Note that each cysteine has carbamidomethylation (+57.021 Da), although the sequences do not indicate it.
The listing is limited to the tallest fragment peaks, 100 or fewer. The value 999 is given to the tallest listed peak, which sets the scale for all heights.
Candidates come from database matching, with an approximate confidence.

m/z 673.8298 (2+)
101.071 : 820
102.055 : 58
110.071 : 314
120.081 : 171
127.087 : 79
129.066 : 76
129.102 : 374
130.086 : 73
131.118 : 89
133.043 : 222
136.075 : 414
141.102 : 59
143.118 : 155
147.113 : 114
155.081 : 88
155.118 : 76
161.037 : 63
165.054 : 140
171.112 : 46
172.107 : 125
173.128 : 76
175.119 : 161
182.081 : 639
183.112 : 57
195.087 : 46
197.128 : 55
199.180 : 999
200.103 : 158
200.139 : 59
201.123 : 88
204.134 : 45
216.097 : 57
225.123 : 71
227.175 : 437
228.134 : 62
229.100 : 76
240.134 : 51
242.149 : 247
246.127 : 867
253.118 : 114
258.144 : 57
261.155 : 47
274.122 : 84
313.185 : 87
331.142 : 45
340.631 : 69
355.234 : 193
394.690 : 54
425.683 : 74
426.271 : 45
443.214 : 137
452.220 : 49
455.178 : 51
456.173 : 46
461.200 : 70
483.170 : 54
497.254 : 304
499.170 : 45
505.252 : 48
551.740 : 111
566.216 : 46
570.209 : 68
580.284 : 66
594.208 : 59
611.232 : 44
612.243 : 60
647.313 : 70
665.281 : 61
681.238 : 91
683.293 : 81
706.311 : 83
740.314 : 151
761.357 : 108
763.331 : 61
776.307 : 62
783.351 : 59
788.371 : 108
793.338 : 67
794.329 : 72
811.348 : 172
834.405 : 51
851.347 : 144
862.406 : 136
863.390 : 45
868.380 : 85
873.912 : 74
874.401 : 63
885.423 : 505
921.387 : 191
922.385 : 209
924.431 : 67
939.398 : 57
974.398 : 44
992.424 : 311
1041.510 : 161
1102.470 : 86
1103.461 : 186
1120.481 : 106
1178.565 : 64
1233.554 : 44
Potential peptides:
- ILQACGGHSLGAY, 0.99
Modifications: only the fixed ones; Error: +0.1 ppm; Intensity explained: 45%; Cleavages seen: 8 of 12; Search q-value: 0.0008; Peptide ends: one end was not made by the enzyme; Order not shown by the fragments: H8-S9, L10-G11
Peak labels: Q immonium = 101.071; H immonium = 110.071; C(cam) immonium = 133.043; Y immonium = 136.075; y_1+ = 182.081; a_2+ = 199.180; b_2+ = 227.175; SLG-H2O internal = 240.134; LGA internal = 242.149; y_2+ = 253.118; SLG internal = 258.144; LQA internal = 313.185; b_3+ = 355.234; b_4+ = 426.271; y_9++ = 461.200; y_11-H2O++ = 551.740; y_6+ = 647.313; y_8+ = 761.357; y_9+ = 921.387; y_9+ iso1 = 922.385; b_9+ = 924.431; y_10+ = 992.424; y_11-H2O+ = 1102.470; y_11-NH3+ = 1103.461; y_11+ = 1120.481

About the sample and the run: Sample details: material: liver. The proteins had been digested by trypsin. Frag. method: HCD.